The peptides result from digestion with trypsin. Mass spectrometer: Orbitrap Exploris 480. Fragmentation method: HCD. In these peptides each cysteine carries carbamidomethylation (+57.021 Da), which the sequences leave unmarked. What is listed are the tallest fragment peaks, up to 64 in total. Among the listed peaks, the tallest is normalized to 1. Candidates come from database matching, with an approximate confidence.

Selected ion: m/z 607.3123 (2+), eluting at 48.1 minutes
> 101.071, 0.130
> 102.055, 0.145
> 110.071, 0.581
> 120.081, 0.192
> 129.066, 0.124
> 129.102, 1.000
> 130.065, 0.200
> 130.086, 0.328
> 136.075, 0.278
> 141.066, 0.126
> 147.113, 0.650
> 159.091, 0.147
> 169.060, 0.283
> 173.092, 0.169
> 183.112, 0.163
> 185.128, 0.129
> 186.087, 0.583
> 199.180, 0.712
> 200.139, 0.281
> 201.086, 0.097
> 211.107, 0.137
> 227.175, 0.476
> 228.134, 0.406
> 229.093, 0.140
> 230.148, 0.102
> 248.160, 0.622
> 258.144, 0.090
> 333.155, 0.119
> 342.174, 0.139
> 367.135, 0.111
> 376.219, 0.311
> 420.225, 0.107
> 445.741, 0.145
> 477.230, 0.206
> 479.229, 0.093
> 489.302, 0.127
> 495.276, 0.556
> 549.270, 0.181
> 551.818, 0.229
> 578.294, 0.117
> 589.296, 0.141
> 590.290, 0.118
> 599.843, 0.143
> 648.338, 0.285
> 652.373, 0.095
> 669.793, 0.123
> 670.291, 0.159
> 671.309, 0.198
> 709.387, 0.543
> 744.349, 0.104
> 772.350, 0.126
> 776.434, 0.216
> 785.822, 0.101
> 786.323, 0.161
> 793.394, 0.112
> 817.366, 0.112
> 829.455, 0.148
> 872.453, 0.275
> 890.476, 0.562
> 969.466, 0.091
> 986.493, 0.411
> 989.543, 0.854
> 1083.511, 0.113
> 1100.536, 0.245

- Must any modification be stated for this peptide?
  Nope.

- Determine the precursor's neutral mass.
  The m/z less the proton mass (1.00728), all multiplied by 2, is 1212.610 Da.

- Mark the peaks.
  101.071 [Imm-Q] | 129.102 [y1-H2O] | 130.086 [y1-NH3] | 136.075 [Imm-Y] | 147.113 [y1] | 200.139 [a2] | 211.107 [b2-NH3] | 228.134 [b2] | 258.144 [y2-NH3] | 342.174 [b3] | 376.219 [y3] | 489.302 [y4] | 709.387 [y6] | 872.453 [y7] | 969.466 [y8-NH3] | 986.493 [y8] | 1083.511 [y9-NH3] | 1100.536 [y9]

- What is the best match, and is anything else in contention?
  INNYGYITQK 99%

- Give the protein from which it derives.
  Uncharacterized protein (DW712_23830, A0A414KXG8, Bacteroides intestinalis), residues 574 to 583 (not unique: other genes encoding it, 1).

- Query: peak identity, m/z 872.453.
  m/z 872.453: y7, the last 7 residues (YGYITQK), charge 1+.

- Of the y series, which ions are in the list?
  y1, y3, y4, y6, y7, y8 and y9.

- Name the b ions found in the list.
  b2 and b3.